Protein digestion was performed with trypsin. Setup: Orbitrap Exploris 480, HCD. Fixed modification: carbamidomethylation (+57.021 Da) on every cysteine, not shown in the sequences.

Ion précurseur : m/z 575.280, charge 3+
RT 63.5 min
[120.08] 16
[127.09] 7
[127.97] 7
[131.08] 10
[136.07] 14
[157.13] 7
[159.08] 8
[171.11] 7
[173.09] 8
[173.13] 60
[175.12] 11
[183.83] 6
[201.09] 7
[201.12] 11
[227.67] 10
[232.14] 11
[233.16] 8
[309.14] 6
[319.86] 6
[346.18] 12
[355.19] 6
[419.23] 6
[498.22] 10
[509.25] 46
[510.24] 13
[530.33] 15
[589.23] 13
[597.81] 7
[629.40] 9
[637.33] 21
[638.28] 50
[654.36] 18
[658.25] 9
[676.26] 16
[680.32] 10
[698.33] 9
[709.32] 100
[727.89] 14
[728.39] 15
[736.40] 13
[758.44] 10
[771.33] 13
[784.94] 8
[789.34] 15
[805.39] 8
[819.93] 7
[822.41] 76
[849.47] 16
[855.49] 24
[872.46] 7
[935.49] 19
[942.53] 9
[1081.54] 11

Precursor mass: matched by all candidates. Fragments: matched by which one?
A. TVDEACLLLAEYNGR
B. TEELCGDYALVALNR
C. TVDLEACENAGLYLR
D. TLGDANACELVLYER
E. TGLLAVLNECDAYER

The answer is A. Match counts for b and y ions: 11 for A, 1 for B, 4 for C, 2 for D and 2 for E.

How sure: very strong, 99%
Assigned peaks: 175.12 y1 | 232.14 y2 | 346.18 y3 | 509.25 y4 | 638.28 y5 | 709.32 y6 | 822.41 y7 | 935.49 y8 | 201.12 b2 | 676.26 b6 | 789.34 b7 | 805.39 y7-NH3 | 498.22 b5-H2O | 658.25 b6-H2O | 771.33 b7-H2O | 173.13 a2 | 173.09 EA-CO internal | 201.09 EA internal | 136.07 immonium Y